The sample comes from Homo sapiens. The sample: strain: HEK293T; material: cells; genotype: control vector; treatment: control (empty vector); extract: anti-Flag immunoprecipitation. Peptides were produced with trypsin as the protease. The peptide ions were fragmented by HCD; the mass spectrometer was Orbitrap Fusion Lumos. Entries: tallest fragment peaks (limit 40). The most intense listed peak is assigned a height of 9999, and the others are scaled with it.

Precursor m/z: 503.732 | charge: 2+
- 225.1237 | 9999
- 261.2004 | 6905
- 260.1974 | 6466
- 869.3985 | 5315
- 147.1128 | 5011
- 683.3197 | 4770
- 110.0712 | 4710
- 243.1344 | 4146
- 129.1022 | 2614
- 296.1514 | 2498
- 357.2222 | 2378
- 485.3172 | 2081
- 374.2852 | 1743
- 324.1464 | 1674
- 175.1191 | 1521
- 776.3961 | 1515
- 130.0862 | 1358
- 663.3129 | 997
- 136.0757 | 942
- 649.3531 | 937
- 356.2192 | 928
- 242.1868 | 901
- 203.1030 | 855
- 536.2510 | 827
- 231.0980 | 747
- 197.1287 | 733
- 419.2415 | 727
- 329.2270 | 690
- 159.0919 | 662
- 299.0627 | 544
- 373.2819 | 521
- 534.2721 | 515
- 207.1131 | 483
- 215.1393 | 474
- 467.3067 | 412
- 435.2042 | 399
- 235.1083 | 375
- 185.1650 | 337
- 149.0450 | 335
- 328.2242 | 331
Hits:
* HWFTMER (confidence 99%)
Monoisotopic mass: 1005.4491 Da | Matched intensity: 28% | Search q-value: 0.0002 | Species: Homo sapiens | Neutral mass: 1005.449 Da | Order not shown by the fragments: M5-E6
Peak annotations:
- y1, 175.12
- y3, 435.20
- y4, 536.25
- y5, 683.32
- y6, 869.40
- b2, 324.15
- a2, 296.15
- immonium H, 110.07
- immonium W, 159.09
Likely also present: TEIEDFPR (2+, m/z 503.75): b2 231.10, y3 419.24, y4 534.27, y5 663.31, y6 776.40